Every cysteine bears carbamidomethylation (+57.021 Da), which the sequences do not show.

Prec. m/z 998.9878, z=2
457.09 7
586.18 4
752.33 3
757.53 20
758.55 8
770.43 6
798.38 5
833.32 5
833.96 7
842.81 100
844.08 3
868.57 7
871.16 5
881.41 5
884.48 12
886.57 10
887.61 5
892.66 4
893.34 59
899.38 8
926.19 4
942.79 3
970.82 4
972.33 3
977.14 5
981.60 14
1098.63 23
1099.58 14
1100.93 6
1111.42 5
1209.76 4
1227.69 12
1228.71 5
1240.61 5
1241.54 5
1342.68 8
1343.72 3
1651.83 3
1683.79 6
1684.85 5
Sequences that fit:
* LVTPEDDEPDEPKSVAQK	99%
Error: -1.3 ppm | Explained intensity: 78% | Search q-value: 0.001 | Protein: Protein VAC14 homolog (Vac14, Q80WQ2) | Protein positions: 331-348 | Order taken from the database: L1-V2, P4-D6, P9-D10, P12-V15, A16-K18
Assignments:
| m/z | ion |
|---|---|
| 752.33 | b7-H2O |
| 757.53 | y7 |
| 758.55 | y7 iso1 |
| 770.43 | b7 |
| 842.81 | y15(2+) |
| 868.57 | y8-H2O |
| 881.41 | b8-H2O |
| 886.57 | y8 |
| 887.61 | y8 iso1 |
| 893.34 | y16(2+) |
| 899.38 | b8 |
| 1098.63 | y10 |
| 1099.58 | y10 iso1 |
| 1111.42 | b10 |
| 1209.76 | y11-H2O |
| 1227.69 | y11 |
| 1228.71 | y11 iso1 |
| 1240.61 | b11 |
| 1241.54 | b11 iso1 |
| 1342.68 | y12 |
| 1343.72 | y12 iso1 |
| 1651.83 | b15 |
| 1683.79 | y15 |
| 1684.85 | y15 iso1 |

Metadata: Taxon: Mus musculus. Experimental condition: strain: Neuro2A; material: cells; extract: anti-FLAG immunoprecipitate, SDS-PAGE separated. Digest: trypsin. Instrument for these spectra: LTQ Orbitrap. MS2 resolution: low (0.5 m/z tolerance).